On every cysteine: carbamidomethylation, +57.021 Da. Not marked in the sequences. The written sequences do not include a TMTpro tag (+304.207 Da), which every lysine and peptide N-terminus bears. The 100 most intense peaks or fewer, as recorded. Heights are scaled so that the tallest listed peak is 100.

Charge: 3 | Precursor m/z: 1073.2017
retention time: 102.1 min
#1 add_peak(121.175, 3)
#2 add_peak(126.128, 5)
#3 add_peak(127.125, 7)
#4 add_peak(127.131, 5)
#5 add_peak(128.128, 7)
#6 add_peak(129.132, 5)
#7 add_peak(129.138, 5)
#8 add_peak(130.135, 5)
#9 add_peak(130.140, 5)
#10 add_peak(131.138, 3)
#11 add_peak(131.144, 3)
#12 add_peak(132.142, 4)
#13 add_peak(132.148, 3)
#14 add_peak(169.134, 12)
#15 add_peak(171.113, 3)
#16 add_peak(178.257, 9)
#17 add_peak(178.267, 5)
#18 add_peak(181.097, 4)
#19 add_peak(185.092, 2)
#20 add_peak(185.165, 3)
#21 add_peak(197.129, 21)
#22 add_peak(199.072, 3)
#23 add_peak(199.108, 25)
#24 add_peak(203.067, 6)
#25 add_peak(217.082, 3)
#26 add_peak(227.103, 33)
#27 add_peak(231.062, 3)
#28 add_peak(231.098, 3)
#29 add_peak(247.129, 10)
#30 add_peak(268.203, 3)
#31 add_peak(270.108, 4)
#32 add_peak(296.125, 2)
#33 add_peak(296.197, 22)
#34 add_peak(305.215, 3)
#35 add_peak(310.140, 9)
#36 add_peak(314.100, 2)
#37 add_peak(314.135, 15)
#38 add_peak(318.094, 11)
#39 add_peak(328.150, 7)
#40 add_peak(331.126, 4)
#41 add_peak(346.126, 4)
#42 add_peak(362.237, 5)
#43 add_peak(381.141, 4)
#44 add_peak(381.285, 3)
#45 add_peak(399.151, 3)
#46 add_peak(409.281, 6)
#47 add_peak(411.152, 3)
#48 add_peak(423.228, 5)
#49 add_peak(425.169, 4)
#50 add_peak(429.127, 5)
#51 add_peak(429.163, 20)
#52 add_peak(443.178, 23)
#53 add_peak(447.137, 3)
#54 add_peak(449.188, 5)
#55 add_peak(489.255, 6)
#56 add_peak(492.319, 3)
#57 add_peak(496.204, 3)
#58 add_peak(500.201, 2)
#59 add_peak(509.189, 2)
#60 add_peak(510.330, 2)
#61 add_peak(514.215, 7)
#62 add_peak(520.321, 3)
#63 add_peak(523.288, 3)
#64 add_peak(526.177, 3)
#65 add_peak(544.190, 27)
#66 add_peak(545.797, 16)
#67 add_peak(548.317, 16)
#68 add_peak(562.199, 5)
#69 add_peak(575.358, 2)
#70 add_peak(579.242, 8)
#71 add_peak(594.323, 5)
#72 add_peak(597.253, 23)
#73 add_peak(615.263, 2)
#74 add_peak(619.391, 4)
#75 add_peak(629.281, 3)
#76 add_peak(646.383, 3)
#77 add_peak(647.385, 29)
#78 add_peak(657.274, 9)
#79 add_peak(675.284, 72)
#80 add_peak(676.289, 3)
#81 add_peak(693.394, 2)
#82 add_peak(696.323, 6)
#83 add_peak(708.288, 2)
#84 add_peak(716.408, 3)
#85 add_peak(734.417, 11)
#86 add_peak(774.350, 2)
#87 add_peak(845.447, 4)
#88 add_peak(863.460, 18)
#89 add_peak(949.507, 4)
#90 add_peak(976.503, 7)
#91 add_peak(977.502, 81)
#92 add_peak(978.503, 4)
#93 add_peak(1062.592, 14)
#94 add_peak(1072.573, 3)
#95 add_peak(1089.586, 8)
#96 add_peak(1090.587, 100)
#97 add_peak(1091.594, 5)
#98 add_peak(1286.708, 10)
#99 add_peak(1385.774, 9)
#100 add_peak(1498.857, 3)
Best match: GWVSENIPVVITTEPTEDATVPESDDL
Confidence: 0.99
Modified residues: only the fixed ones
Monoisotopic mass: 3216.5886 Da
Precursor mass error: -1.7 ppm
Share of listed intensity explained: 81%
Taxon: Mus musculus
Neutral mass: 3216.583 Da
Annotated peaks: y2 (247.129), y4 (449.188), y6 (675.284), y7 (774.350), b1 (362.237), b2 (548.317), b3 (647.385), b4 (734.417), b5 (863.460), b6 (977.502), b7 (1090.587), b9 (1286.708), b10 (1385.774), b11 (1498.857), y6-H2O (657.274), b4-H2O (716.408), b5-H2O (845.447), a2 (520.321), a3 (619.391), a6 (949.507), a7 (1062.592), PV-CO internal (169.134), PT-CO internal (171.113), PT-H2O internal (181.097), PV internal (197.129), SE-H2O internal (199.072), PT internal (199.108), SD internal (203.067), SE internal (217.082), EP internal (227.103), DD internal (231.062), TE internal (231.098), PES-H2O internal (296.125), PVV internal (296.197), TEP-H2O internal (310.140), PES internal (314.135), SDD internal (318.094), TEP internal (328.150), SEN internal (331.126), TED internal (346.126), IPVV internal (409.281), PESD internal (429.163), PTED internal (443.178), ESDD internal (447.137), PVVIT internal (510.330), PTEDA internal (514.215), PESDD internal (544.190), PTEDAT internal (615.263), tag ion (305.215), tag reporter (126.128), tag reporter (127.125), tag reporter (127.131), tag reporter (128.128), tag reporter (129.132), tag reporter (129.138), tag reporter (130.135), tag reporter (130.140), tag reporter (131.138), tag reporter (131.144), tag reporter (132.142), tag reporter (132.148), y6 isotope (676.289), b6 isotope (978.503), b7 isotope (1091.594)

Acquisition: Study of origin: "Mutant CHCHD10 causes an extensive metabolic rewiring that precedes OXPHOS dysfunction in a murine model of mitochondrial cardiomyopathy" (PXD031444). Organism of origin: Mus musculus. Recorded for this sample: material: heart. enzyme=trypsin. MS instrument: Orbitrap Fusion Lumos | fragmentation: HCD.